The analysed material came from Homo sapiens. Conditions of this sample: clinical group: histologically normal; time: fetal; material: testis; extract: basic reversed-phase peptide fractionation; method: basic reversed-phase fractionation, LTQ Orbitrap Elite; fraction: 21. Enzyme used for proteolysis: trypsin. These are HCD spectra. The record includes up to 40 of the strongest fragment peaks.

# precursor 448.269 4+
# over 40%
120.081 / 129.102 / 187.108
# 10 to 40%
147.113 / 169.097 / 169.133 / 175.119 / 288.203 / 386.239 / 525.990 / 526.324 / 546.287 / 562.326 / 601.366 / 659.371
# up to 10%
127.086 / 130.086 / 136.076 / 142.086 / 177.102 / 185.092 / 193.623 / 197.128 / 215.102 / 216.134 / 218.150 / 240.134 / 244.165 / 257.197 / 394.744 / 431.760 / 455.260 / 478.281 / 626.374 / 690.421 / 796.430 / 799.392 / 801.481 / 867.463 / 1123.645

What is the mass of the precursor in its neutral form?
First m/z − 1.00728, then × 4: 1789.047 Da.

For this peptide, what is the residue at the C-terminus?
It is lysine (K).

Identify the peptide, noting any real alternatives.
{"DVPVKKPAGPSISKPAAK": "very strong"}

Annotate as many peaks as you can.
187.108: a2, 129.102: y1-H2O, 386.239: y4, 169.133: internal VP-CO, 562.326: y12 2+, 601.366: y6, 526.324: y16 3+ 13C, 169.097: internal PA, 525.990: y16 3+, 147.113: y1, 197.128: internal VP, 626.374: y13 2+, 1123.645: y12, 257.197: internal KK, 690.421: y14 2+, 394.744: y16 4+, 130.086: y1-NH3, 215.102: b2, 218.150: y2, 240.134: internal PAA, 193.623: y4 2+, 801.481: y8, 185.092: internal PS, 216.134: internal SK, 478.281: y10 2+